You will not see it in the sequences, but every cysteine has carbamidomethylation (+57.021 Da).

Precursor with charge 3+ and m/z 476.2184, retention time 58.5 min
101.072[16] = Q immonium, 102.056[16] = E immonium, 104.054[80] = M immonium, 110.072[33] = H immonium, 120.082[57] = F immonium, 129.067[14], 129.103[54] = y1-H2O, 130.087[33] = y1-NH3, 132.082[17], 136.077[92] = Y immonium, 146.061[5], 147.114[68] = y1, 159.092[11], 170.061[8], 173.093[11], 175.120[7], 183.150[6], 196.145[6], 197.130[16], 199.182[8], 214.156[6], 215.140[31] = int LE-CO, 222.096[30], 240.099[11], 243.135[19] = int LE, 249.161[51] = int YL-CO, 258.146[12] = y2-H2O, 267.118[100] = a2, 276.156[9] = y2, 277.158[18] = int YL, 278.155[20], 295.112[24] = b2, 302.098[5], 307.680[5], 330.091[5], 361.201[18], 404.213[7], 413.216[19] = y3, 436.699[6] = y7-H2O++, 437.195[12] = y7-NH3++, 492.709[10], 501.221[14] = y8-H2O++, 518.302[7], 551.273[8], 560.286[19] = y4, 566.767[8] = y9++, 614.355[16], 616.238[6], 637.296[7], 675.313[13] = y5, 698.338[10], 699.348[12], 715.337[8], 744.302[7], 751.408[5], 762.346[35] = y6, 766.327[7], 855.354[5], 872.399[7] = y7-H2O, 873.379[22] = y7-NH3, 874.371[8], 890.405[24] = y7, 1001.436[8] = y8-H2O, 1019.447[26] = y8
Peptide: MYLEQSDFHEK
Confidence in the match: near certain
Modified residues: none
Chemical formula: C63H91N15O21S
Calculated monoisotopic mass: 1425.6235 Da
Mass error: +6.9 ppm
Bonds covered: 9 of 10
Protein match: Gamma-tubulin complex component 5 (TUBGCP5, Q96RT8)
Taxon: Homo sapiens

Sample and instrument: The sample material stems from Homo sapiens. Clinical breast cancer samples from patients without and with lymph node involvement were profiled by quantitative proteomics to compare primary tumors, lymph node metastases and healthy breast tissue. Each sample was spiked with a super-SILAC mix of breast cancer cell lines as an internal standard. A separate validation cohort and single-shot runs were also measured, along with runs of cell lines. Cleavage enzyme: trypsin. The experiment used HCD for fragmentation.